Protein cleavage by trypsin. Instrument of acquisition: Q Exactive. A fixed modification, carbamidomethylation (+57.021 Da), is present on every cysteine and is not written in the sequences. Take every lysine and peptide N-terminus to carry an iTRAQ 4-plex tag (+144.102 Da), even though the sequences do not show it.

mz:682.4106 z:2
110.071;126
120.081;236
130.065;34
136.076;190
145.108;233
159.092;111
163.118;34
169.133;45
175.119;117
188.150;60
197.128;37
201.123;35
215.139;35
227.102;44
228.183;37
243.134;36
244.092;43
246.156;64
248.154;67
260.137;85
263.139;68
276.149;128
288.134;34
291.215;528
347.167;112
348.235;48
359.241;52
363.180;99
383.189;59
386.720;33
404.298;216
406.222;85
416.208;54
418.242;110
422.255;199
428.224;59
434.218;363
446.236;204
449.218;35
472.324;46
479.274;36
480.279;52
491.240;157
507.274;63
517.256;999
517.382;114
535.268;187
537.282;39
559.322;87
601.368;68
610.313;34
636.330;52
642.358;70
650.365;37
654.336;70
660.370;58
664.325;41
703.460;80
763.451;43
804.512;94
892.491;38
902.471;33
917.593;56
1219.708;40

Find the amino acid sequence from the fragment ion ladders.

Taking the precursor at m/z 682.4106 with its charge of 2+, we get a neutral mass of 1362.807 Da.

y ladder as read from the C-terminus, with water plus a proton (19.018) as the base:
y1 291.215: +272.197 = K(+144.10)
y2 422.255: +131.040 = M
y3 537.282: +115.027 = D
y4 650.365: +113.083 = L/I
y5 763.451: +113.086 = L/I
y6 892.491: +129.040 = E
Delta mass, final y ion to intact peptide (MH+): 471.32 = an unread stretch

The b ladder begins at 1.007 (a proton) and is read from the N-terminus:
b1 246.156: +245.149 = T with the terminal +144.10
b2 359.241: +113.085 = L/I
b3 472.324: +113.083 = L/I
b4 601.368: +129.044 = E

So the match is TLLELLDMK, and its mass works out to 1362.804 Da. The steps do not tell L from I, so the letters chosen there are not shown by the ladders.

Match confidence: 99%
Labelled peaks: 145.108 [cleaved tag] | 246.156 [b1+] | 291.215 [y1+] | 359.241 [b2+] | 422.255 [y2+] | 472.324 [b3+] | 537.282 [y3+] | 601.368 [b4+] | 650.365 [y4+] | 763.451 [y5+] | 892.491 [y6+]
Apparently also in the isolation window: DSVLTWLLK (2+, m/z 681.92): 347.167 [b2+] | 404.298 [y2+] | 446.236 [b3+] | 517.382 [y3+] | 559.322 [b4+] | 660.370 [b5+] | 703.460 [y4+] | 804.512 [y5+] | 917.593 [y6+]